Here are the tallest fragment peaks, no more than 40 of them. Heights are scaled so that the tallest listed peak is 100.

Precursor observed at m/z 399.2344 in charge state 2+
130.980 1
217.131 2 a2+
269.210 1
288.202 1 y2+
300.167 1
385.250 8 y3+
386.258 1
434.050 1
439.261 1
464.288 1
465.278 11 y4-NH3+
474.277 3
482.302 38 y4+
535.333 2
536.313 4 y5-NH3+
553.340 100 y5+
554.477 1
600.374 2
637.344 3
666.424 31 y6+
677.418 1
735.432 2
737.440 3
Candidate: MIAPPIR
ID confidence: secure, 99%
Could also be: none found
Modifications: none; Chemical formula: C36H64N10O8S; Theoretical neutral mass: 796.4629 Da; Precursor error: -10.9 ppm; Bond coverage: 5 of 6; Protein match: Mitochondrial import receptor subunit TOM40 (PDIGIT_LOCUS5689, A0A9W4XPI5); Residues: 317-323; Residues the ladder does not order: I6-R7

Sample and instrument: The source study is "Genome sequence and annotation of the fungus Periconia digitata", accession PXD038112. The biological material was derived from Periconia digitata. Recorded for this sample: strain: Y3 (CNCM I-4278); material: mycelium. Protease: trypsin. Analysis was carried out on timsTOF Pro.